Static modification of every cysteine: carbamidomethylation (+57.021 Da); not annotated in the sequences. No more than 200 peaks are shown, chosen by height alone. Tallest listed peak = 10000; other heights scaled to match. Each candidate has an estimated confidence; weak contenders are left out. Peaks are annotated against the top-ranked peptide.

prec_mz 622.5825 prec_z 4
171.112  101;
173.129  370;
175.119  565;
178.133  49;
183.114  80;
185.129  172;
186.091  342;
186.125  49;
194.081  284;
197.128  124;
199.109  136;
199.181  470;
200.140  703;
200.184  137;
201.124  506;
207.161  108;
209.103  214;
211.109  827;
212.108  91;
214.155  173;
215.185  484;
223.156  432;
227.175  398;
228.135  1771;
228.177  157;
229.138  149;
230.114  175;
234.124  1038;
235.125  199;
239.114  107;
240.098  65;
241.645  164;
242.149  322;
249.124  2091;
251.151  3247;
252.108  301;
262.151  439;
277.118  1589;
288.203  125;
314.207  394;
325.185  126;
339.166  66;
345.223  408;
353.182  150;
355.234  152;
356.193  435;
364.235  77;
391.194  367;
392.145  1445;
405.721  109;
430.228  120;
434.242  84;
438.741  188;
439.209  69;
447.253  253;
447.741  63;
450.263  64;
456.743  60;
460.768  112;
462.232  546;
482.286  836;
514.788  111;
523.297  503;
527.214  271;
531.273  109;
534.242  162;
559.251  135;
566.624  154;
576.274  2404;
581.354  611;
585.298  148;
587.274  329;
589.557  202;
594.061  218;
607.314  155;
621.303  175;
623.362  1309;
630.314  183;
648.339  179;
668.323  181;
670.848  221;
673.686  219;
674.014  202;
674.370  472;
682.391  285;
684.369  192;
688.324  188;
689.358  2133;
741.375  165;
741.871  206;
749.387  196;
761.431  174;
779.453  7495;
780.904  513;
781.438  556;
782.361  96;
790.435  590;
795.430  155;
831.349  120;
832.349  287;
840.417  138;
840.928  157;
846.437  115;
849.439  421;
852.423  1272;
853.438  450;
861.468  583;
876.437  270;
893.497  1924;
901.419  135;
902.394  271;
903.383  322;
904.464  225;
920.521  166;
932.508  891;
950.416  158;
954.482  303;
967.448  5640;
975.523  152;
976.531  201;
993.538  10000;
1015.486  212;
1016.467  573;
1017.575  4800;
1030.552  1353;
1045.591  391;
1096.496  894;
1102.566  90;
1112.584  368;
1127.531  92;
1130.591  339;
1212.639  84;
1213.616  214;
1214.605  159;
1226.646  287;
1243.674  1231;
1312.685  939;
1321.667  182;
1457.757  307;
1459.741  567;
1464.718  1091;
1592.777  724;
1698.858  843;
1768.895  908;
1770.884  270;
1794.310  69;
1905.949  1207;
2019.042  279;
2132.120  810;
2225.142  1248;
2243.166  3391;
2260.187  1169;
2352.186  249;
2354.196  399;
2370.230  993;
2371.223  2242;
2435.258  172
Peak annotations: [(175.119, "y1"), (200.140, "a2"), (211.109, "b2-NH3"), (228.135, "b2"), (229.138, "b2 M+1"), (241.645, "y4++"), (288.203, "y2"), (339.166, "b3-NH3"), (345.223, "y3"), (355.234, "int. QLL"), (356.193, "b3"), (364.235, "int. LLH"), (438.741, "y8-NH3++"), (447.253, "y8++"), (482.286, "y4"), (514.788, "b9++"), (566.624, "y15+++"), (581.354, "y5"), (648.339, "y12-NH3++"), (673.686, "y18+++"), (682.391, "y6"), (761.431, "y7-H2O"), (779.453, "y7"), (780.904, "y14++"), (840.417, "y15-H2O++"), (840.928, "y15-NH3++"), (846.437, "b15-NH3++"), (849.439, "y15++"), (876.437, "y16-NH3++"), (893.497, "y8"), (1030.552, "y9"), (1130.591, "y20++"), (1312.685, "y12"), (1457.757, "b13"), (1459.741, "y13"), (1768.895, "y16"), (1905.949, "y17"), (2019.042, "y18"), (2132.120, "y19"), (2243.166, "y20-NH3"), (2260.187, "y20"), (2370.230, "y21-H2O"), (2371.223, "y21-NH3")]
Peptide: VQQLLHAHTFGPQHNPTVHGLR, 99%
Modified residues: none; Formula: C111H171N37O29; Theoretical neutral mass: 2486.3043 Da; Error: -1.4 ppm; Backbone bonds with an ion: 18 of 21; Protein: Alpha-2-HS-glycoprotein 2 (ahsg2, A5WWI5); Taxon: Danio rerio; Observed mass: 2486.301 Da; Residues the ladder does not order: V1-Q2, G11-Q13

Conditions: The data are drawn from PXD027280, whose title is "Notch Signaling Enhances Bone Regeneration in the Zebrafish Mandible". The specimen is from Danio rerio. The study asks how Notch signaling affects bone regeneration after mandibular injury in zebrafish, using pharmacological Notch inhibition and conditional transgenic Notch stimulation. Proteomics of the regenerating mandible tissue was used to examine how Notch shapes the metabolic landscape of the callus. Recorded for this sample: material: regenerating mandible tissue. Enzyme used for proteolysis: trypsin. Acquisition instrument: Q Exactive HF. Fragments with a clear isotope pattern were recalculated as singly charged ions.